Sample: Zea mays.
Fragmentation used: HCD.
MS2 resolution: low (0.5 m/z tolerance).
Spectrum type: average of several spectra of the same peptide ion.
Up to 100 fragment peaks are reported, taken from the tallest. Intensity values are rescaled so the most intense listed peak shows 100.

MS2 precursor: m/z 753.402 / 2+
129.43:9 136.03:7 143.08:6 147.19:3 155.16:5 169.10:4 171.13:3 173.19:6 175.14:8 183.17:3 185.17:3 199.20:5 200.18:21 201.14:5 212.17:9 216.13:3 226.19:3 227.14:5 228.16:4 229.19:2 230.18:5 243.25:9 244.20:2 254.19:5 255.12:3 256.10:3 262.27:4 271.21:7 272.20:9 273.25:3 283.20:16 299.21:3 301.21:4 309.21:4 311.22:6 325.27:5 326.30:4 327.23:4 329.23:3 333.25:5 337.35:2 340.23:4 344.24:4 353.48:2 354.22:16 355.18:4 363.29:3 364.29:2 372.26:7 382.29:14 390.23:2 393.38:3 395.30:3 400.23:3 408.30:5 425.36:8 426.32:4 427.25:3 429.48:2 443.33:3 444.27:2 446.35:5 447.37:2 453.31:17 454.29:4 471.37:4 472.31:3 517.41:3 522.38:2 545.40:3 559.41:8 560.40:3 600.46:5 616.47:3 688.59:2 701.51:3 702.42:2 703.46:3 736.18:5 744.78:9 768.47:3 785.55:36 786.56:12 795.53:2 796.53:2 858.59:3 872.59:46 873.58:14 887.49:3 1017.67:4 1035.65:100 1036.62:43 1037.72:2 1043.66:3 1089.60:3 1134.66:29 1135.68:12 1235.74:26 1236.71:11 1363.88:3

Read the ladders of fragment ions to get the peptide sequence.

A precursor at m/z 753.402 with charge 2+ means a neutral mass of 1504.789 Da.

y ladder as read from the C-terminus, with water plus a proton (19.018) as the base:
y1 175.14: +156.12 = R
y2 262.27: +87.13 = S
y3 333.25: +70.98 = A
y4 446.35: +113.10 = L/I
y5 559.41: +113.06 = L/I
y6 688.59: +129.18 = E
y7 785.55: +96.96 = P
y8 872.59: +87.04 = S
y9 1035.65: +163.06 = Y
y10 1134.66: +99.01 = V
y11 1235.74: +101.08 = T
y(n) 1363.88: +128.14 = possibly K/Q, or A + G (order not shown)
What remains between the final y ion and the whole peptide (MH+)? 141.92 = a gap consistent with A + A

The b series is read from the N-terminus and starts from a proton (1.007):
b2 143.08: +142.07 = a gap consistent with A + A
b3 200.18: +57.10 = G
b4 271.21: +71.03 = A
b5 372.26: +101.05 = T
b6 471.37: +99.11 = V

Sequence with mass gaps: <142.07>GATVYSPELLASR. L = Leu or Ile.

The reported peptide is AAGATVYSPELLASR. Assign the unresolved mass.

142.07 Da is AA, whose residues add up to 142.074.
Total: 1504.789 Da calculated, 1504.789 Da from the precursor.

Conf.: very strong
What each peak is: {"143.08": "b2", "175.14": "y1", "200.18": "b3", "243.25": "a4", "262.27": "y2", "271.21": "b4", "333.25": "y3", "344.24": "a5", "354.22": "b5-H2O", "355.18": "b5-H2O M+1", "372.26": "b5", "443.33": "a6", "446.35": "y4", "453.31": "b6-H2O", "454.29": "b6-H2O M+1", "471.37": "b6", "559.41": "y5", "560.40": "y5 M+1", "616.47": "b7-H2O", "688.59": "y6", "703.46": "b8-H2O", "744.78": "precursor-H2O 2+", "768.47": "y7-NH3", "785.55": "y7", "786.56": "y7 M+1", "872.59": "y8", "873.58": "y8 M+1", "1017.67": "y9-H2O", "1035.65": "y9", "1036.62": "y9 M+1", "1134.66": "y10", "1135.68": "y10 M+1", "1235.74": "y11", "1236.71": "y11 M+1", "1363.88": "y13"}